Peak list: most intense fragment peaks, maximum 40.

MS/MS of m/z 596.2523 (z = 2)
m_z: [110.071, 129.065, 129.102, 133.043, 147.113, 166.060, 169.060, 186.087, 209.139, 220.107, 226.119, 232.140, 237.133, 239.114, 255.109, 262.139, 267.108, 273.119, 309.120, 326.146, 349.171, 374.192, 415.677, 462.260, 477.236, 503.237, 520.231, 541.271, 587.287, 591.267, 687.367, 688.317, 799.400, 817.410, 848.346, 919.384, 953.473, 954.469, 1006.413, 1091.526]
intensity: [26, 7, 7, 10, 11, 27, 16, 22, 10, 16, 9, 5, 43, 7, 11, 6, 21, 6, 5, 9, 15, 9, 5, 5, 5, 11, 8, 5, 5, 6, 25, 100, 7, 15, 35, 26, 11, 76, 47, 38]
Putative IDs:
1) GQSAC[Carbamidomethyl]PAC[Carbamidomethyl]QGR, 0.99
Mods: carbamidomethylation on C5 and carbamidomethylation on C8
Formula: C44H74N18O17S2
Monoisotopic mass: 1190.4921 Da
Precursor mass error: -1.7 ppm
Bonds covered: 7 of 10
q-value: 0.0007
Observed mass: 1190.490 Da
Peak identities:
232.140	y2
520.231	y4
591.267	y5
688.317	y6
848.346	y7
919.384	y8
1006.413	y9
186.087	b2
273.119	b3
169.060	b2-NH3
255.109	b3-H2O
326.146	b4-H2O
133.043	C(cam) immonium

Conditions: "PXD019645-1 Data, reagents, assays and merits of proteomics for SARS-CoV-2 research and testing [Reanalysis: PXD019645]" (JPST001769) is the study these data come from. Proteins were digested with trypsin. Measured on Orbitrap Fusion Lumos.